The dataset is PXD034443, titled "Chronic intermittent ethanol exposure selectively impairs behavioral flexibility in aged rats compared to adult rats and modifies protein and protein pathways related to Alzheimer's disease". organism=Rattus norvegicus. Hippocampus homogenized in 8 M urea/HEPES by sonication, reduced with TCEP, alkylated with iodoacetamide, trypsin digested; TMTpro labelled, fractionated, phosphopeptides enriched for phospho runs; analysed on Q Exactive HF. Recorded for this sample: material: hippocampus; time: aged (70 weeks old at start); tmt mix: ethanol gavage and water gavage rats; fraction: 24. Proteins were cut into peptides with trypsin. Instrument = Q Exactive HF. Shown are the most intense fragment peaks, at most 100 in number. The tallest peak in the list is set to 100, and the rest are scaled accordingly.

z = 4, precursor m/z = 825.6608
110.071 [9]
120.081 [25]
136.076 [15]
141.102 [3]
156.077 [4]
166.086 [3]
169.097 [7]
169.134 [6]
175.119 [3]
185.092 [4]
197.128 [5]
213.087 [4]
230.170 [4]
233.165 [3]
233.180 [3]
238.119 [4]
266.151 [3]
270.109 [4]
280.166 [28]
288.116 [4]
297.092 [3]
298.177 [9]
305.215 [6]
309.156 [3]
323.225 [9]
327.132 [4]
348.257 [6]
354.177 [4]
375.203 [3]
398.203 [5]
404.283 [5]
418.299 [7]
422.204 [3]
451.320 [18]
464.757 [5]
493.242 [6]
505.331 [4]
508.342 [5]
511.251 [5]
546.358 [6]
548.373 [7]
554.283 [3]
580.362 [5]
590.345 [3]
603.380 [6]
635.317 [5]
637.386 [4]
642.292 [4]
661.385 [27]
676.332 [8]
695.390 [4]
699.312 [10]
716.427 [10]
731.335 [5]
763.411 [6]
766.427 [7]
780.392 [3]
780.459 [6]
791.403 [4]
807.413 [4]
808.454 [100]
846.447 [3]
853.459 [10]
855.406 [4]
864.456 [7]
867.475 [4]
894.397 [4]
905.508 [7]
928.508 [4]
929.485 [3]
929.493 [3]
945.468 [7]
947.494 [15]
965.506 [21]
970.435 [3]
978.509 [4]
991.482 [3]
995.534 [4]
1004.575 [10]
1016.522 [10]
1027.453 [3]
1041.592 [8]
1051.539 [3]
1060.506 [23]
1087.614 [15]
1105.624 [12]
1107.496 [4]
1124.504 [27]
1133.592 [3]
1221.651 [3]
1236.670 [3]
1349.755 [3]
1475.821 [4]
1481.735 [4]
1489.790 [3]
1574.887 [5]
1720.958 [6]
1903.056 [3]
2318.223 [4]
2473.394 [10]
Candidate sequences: {"(tmtpro)-LQGC(cam)TTPAGQYVDYPASAAVPATPSGPTAF": 0.90}
Modified residues: a TMTpro tag on the N-terminus and carbamidomethylation on C4 | Theoretical neutral mass: 3298.6141 Da | Share of listed intensity explained: 19% | Bond coverage: 11 of 29 | From protein: Protein bassoon (Bsn, O88778) | Residues: 3016-3045 | Observed mass: 3298.614 Da | Cleavage: one end was not made by the enzyme
Matched peaks:
120.081,immonium F
965.506,b6+
136.076,immonium Y
947.494,b6-H2O+
676.332,y7+
418.299,b1+
945.468,y10+
864.456,b5+
763.411,b4+
603.380,b3+
546.358,b2+
305.215,cleaved tag
1481.735,b11+
166.086,y1+
1133.592,b8+
846.447,b5-H2O+